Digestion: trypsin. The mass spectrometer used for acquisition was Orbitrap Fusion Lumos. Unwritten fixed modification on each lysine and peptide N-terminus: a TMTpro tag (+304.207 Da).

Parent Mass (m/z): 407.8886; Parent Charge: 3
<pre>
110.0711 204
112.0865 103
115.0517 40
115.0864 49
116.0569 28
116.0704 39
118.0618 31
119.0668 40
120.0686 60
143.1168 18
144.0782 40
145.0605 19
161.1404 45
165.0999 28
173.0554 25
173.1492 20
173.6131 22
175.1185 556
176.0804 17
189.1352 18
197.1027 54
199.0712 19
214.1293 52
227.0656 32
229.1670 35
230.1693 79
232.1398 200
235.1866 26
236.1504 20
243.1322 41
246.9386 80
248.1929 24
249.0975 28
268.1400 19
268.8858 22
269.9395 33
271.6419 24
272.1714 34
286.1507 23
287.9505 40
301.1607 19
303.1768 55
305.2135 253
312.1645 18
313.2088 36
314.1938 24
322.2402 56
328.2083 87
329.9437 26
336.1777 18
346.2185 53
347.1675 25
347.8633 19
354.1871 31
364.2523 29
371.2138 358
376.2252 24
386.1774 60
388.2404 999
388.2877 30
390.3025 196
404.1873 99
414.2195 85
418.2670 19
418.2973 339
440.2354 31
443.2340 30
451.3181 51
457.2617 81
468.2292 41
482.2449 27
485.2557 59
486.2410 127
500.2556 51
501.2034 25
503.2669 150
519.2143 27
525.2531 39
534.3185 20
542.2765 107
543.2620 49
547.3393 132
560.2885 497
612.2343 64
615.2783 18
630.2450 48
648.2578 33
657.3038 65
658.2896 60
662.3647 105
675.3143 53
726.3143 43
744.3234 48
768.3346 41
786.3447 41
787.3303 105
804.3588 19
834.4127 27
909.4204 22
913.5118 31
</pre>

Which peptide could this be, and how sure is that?
1) IEDGN(+0.98)GRR: confident

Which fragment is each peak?
y(1) 175.1185
y(3) 388.2404
y(4) 503.2669
y(5) 560.2885
y(6) 675.3143
y(7) 804.3588
b(1) 418.2973
b(2) 547.3393
b(3) 662.3647
b(5) 834.4127
y(2)-H2O 313.2088
y(2)-NH3 314.1938
y(3)-NH3 371.2138
y(4)-H2O 485.2557
y(4)-NH3 486.2410
y(5)-NH3 543.2620
y(6)-H2O 657.3038
y(6)-NH3 658.2896
y(7)-H2O 786.3447
y(7)-NH3 787.3303
a(1) 390.3025
int(DG-CO) 145.0605
int(DG) 173.0554
int(GR) 214.1293
int(GN(+0.98)GR) 386.1774
imm. R-NH3 112.0865
whole tag 305.2135

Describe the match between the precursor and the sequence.
That is an error of +0.5 ppm, since the calculated m/z is 407.8884.